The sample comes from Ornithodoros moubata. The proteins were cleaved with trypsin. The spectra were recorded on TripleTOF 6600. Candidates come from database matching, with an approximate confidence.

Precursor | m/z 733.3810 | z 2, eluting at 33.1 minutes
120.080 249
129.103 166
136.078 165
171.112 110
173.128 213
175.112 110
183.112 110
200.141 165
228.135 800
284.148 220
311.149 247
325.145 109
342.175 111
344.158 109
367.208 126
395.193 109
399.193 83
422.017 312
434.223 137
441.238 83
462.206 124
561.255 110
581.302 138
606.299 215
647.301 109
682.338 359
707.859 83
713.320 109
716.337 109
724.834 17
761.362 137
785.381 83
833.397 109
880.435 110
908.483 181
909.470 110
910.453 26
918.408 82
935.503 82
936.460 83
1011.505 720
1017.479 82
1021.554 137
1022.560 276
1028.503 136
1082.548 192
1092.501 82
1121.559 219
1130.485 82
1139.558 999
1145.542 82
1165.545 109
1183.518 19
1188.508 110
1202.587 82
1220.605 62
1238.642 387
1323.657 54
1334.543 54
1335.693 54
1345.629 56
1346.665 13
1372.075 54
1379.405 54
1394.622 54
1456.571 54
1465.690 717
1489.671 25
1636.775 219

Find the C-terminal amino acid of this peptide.
Lysine, symbol K.

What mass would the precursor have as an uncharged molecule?
The value is 1464.747 Da, the product of (m/z − 1.00728) and 2.

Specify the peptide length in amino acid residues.
It has 14 residues.

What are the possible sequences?
LNVGATEVTFTEGK
Assignment confidence: very high
Alternative assignments: -

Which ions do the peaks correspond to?
434.223 [y4]; 581.302 [y5]; 682.338 [y6]; 910.453 [y8]; 1011.505 [y9]; 1082.548 [y10]; 1139.558 [y11]; 1238.642 [y12]; 228.135 [b2]; 129.103 [y1-H2O]; 1121.559 [y11-H2O]; 1220.605 [y12-H2O]; 200.141 [a2]; 120.080 [F immonium]